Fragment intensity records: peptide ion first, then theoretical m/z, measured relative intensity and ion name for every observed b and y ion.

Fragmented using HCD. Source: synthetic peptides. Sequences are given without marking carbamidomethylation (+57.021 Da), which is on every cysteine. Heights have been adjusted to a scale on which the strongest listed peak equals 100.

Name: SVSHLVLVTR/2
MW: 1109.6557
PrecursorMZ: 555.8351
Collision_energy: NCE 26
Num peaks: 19
175.119 7 y1
187.108 10 b2
274.140 4 b3
276.167 6 y2
375.235 9 y3
411.199 16 b4
419.269 40 y7^2
462.785 100 y8^2
488.319 20 y4
512.319 6 y9^2
524.283 26 b5
587.388 50 y5
623.351 12 b6
700.472 43 y6
736.435 6 b7
835.504 4 b8
837.531 10 y7
924.562 29 y8
936.551 1 b9

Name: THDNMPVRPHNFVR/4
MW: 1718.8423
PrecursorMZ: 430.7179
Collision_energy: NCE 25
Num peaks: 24
175.119 5 y1
239.114 12 b2
268.153 2 y4^2
274.187 6 y2
354.141 3 b3
374.549 11 y9^3
395.858 3 b10^3
418.229 1 y10^3
421.256 11 y3
433.872 6 b11^3
463.259 3 y7^2
468.184 29 b4
476.227 2 b8^2
482.895 1 b12^3
494.586 6 y12^3
512.794 11 y8^2
524.753 3 b9^2
535.299 9 y4
540.272 6 y13^3
561.320 100 y9^2
593.283 8 b10^2
599.224 5 b5
626.840 5 y10^2
769.410 2 y6

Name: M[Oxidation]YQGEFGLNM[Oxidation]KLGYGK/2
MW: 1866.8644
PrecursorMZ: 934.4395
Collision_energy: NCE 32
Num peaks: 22
147.113 9 y1
204.134 64 y2
311.106 51 b2
367.198 26 y3
424.219 100 y4
439.165 90 b3
496.186 14 b4
537.303 51 y5
622.329 4 y11^2
625.229 27 b5
665.398 31 y6
715.361 10 y13^2
779.390 19 y14^2
812.433 14 y7
860.922 13 y15^2
926.476 33 y8
1039.560 14 y9
1096.582 56 y10
1243.650 46 y11
1372.693 9 y12
1429.714 60 y13
1557.773 12 y14

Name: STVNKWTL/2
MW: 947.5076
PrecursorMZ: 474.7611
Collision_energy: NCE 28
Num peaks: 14
132.102 75 y1
189.087 86 b2
233.150 46 y2
380.721 13 y6^2
402.198 11 b4
409.214 12 b7^2
419.229 24 y3
530.293 27 b5
547.324 29 y4
661.367 95 y5
716.373 33 b6
760.435 100 y6
817.420 32 b7
861.483 10 y7

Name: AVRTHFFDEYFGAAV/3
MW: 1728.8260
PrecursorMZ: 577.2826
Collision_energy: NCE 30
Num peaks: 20
118.086 35 y1
171.113 2 b2
189.123 32 y2
327.214 1 b3
356.698 2 b6^2
428.262 2 b4
430.232 2 b7^2
487.746 20 b8^2
552.267 70 b9^2
565.320 9 b5
633.799 70 b10^2
707.333 19 b11^2
712.389 8 b6
735.844 100 b12^2
771.362 32 b13^2
806.881 4 b14^2
859.457 5 b7
974.484 5 b8
1103.527 8 b9
1266.590 7 b10

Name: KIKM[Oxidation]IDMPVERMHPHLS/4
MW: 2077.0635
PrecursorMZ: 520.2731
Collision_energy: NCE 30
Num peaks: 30
106.050 25 y1
110.071 12 Imm-H
219.134 11 y2
242.186 5 b2
356.193 5 y3
370.281 2 b3
373.217 21 b6^2
401.541 23 y10^3
438.738 8 b7^2
439.227 4 y7^2
445.222 7 y11^3
453.246 17 y4
487.264 10 b8^2
503.748 4 y8^2
536.798 4 b9^2
542.616 4 b13^3
553.282 10 y9^2
590.305 7 y5
601.320 4 b10^2
601.809 100 y10^2
612.969 5 y15^3
620.653 18 b15^3
650.663 14 y16^3
658.348 8 b16^3
667.329 30 y11^2
724.842 13 y12^2
744.890 4 b12^2
745.428 7 b6
813.420 8 b13^2
876.468 5 b7

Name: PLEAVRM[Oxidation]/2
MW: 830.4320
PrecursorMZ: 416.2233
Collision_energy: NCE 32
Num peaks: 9
166.053 8 y1
211.144 40 b2
322.154 3 y2
340.187 11 b3
411.224 6 b4
421.223 9 y3
492.260 38 y4
621.302 100 y5
734.387 62 y6

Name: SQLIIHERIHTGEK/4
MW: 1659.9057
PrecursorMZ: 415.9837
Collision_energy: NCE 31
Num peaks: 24
147.113 23 y1
216.098 36 b2
217.616 1 y4^2
276.155 3 y2
286.145 2 y5^2
329.182 5 b3
333.177 11 y3
369.528 19 y9^3
407.223 25 y10^3
420.738 5 y7^2
434.225 17 y4
444.918 15 y11^3
482.612 16 y12^3
485.259 23 y8^2
553.789 96 y9^2
571.283 4 y5
610.331 100 y10^2
666.873 27 y11^2
684.367 4 y6
723.415 1 y12^2
787.444 3 y13^2
840.469 4 y7
969.511 6 y8
1106.570 2 y9

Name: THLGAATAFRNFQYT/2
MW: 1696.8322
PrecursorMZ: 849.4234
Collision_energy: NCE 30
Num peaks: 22
239.114 100 b2
283.129 3 y2
352.198 43 b3
409.219 7 b4
480.257 9 b5
551.294 6 b6
644.333 2 b12^2
652.341 2 b7
708.363 10 b13^2
723.378 1 b8
789.894 5 b14^2
798.900 5 y14^2
828.400 3 y6
975.468 4 y7
1046.505 5 y8
1147.553 7 y9
1218.590 9 y10
1287.659 1 b12
1289.627 5 y11
1346.649 30 y12
1415.718 1 b13
1459.733 23 y13